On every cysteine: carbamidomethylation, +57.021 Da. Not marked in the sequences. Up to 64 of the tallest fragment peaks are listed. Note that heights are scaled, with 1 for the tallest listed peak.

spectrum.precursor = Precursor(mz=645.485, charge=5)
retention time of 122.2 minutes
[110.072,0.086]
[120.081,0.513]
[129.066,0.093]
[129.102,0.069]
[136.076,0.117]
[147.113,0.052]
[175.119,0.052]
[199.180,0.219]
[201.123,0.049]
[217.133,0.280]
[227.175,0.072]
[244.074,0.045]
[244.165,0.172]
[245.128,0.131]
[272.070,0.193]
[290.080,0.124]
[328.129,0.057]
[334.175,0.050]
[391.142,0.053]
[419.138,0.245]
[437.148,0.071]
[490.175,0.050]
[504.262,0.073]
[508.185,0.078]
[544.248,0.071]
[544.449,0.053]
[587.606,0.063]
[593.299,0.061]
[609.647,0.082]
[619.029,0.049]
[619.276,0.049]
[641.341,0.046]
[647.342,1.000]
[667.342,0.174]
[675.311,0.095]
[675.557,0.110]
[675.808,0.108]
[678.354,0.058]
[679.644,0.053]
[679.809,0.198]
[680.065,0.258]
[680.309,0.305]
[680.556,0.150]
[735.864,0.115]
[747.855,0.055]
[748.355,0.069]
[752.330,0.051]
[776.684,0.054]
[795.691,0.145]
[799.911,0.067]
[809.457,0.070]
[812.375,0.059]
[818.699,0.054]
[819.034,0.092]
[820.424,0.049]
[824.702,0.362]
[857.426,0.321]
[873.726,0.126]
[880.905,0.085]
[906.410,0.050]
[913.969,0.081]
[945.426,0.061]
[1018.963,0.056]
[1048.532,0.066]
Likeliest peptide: ECFAPFSGGSFFEHEGRPLCEN(+0.98)HFHAR (0.99)
Formula: C143H195N41O42S2
Theoretical neutral mass: 3222.3825 Da
Explained intensity: 35%
Source protein: Transforming growth factor beta-1-induced transcript 1 protein (TGFB1I1, O43294)
Location: 374-400
Protein's organism: Homo sapiens
Neutral mass: 3222.389 Da
Order taken from the database: E1-C2, G9-F11, G16-N22, H23-A26
Assignments: 175.12 = y1, 667.34 = y5, 334.18 = y5²⁺, 747.86 = y12²⁺, 812.38 = y13²⁺, 880.91 = y14²⁺, 587.61 = y14³⁺, 945.43 = y15²⁺, 1018.96 = y16²⁺, 679.64 = y16³⁺, 776.68 = y19³⁺, 795.69 = y20³⁺, 824.70 = y21³⁺, 873.73 = y22³⁺, 290.08 = b2, 437.15 = b3, 508.19 = b4, 272.07 = b2-H2O, 419.14 = b3-H2O, 490.18 = b4-H2O, 110.07 = imm(H), 120.08 = imm(F), 748.36 = y12²⁺ M+1

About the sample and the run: Sample: Homo sapiens. Recorded for this sample: material: FFPE prostate tissue; extract: whole cell protein extract; method: super-SILAC spike-in, SAX fractionation, Q Exactive. Enzymatic digestion was performed using trypsin. Fragmentation method: HCD.